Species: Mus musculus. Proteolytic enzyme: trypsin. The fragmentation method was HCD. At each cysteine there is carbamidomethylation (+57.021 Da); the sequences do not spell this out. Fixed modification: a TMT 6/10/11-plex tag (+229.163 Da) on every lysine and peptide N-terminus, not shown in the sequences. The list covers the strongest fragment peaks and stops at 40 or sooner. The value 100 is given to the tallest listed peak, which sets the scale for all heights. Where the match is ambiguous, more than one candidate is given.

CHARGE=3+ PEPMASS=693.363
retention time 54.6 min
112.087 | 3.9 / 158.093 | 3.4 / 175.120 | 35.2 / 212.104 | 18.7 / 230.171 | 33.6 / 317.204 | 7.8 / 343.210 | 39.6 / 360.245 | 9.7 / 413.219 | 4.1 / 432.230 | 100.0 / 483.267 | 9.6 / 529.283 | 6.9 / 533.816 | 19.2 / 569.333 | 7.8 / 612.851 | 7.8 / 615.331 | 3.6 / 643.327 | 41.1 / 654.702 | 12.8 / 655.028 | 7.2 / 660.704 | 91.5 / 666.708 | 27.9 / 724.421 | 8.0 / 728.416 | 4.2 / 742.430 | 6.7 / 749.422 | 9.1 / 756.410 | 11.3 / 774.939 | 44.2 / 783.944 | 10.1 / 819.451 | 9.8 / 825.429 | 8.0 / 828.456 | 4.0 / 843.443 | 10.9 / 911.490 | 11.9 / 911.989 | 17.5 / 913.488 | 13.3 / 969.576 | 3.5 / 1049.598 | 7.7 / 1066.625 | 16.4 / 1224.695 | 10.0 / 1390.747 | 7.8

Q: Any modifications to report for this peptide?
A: Yes. Reportable: phosphorylation on S12.

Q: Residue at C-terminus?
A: Arginine [R].

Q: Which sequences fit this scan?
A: SDPNLSAPEKAS(ph)PAR
Probability: 0.99

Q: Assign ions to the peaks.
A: 112.087: imm. R-NH3; 158.093: y(1)-NH3+; 175.120: y(1)+; 212.104: int. PN; 230.171: intact tag; 317.204: b(1)+; 343.210: y(3)+; 432.230: b(2)+; 483.267: y(5)-H3PO4+; 529.283: b(3)+; 533.816: y(8)-H3PO4++; 569.333: y(9)-H3PO4++; 612.851: y(10)-H3PO4++; 615.331: a(4)+; 643.327: b(4)+; 660.704: parent-H3PO4+++; 728.416: a(5)+; 749.422: b(10)++; 756.410: b(5)+; 774.939: y(13)-H3PO4++; 819.451: b(12)-H3PO4++; 825.429: b(6)-H2O+; 843.443: b(6)+; 969.576: y(7)-H3PO4+; 1066.625: y(8)-H3PO4+; 1224.695: y(10)-H3PO4+

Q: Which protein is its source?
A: Isoform 2 of Dedicator of cytokinesis protein 4 (Dock4, P59764-2), residues 1759 to 1773.

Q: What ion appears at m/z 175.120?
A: The m/z 175.120 peak is y(1)+, meaning the last residue (R), charge 1+.

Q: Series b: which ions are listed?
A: b1, b2, b3, b4, b5, b6 and b10.